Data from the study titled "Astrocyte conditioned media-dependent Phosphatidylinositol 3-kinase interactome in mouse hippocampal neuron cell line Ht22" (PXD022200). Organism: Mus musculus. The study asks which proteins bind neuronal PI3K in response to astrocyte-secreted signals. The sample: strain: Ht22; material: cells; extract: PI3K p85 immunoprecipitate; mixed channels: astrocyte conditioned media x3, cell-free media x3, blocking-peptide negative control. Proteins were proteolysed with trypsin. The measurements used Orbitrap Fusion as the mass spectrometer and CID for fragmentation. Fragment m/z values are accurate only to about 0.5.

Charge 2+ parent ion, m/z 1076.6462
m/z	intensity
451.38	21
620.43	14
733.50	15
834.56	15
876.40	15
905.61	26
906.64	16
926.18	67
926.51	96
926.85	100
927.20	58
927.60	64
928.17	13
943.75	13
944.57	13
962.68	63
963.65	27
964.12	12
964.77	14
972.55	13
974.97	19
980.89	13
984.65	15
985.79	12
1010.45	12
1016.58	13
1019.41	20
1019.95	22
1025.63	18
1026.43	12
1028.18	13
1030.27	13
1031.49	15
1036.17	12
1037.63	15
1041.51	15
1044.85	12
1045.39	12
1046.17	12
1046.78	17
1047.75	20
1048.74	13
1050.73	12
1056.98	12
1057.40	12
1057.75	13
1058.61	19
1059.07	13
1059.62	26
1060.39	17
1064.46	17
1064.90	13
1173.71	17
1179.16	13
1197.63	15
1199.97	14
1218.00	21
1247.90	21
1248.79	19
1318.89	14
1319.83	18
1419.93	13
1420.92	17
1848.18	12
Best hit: (itraq8)-ALMLTAGLPELTSVK(itraq8) [confident]
Mods: an iTRAQ 8-plex tag on the N-terminus and an iTRAQ 8-plex tag on K15; Elemental formula: C83[13C]14H170N22[15N]2O27S; Calculated mass: 2151.2798 Da; Mass error: -0.9 ppm; Source protein: Phosphatidylinositol 4,5-bisphosphate 3-kinase catalytic subunit beta isoform (Pik3cb, Q8BTI9); Cleavage: one end was not made by the enzyme; Stretches of unproven order: A1-M3, L8-P9, E10-V14
Peak assignments:
y1	451.38
y6	980.89
y9	1247.90
y10	1318.89
y11	1419.93
b3	620.43
b4	733.50
b5	834.56
b6	905.61
b7	962.68
y7-H2O	1059.62
y8-NH3	1173.71
b7-H2O	944.57
b8-H2O	1057.75
b6 iso1	906.64
b7 iso1	963.65
y9 iso1	1248.79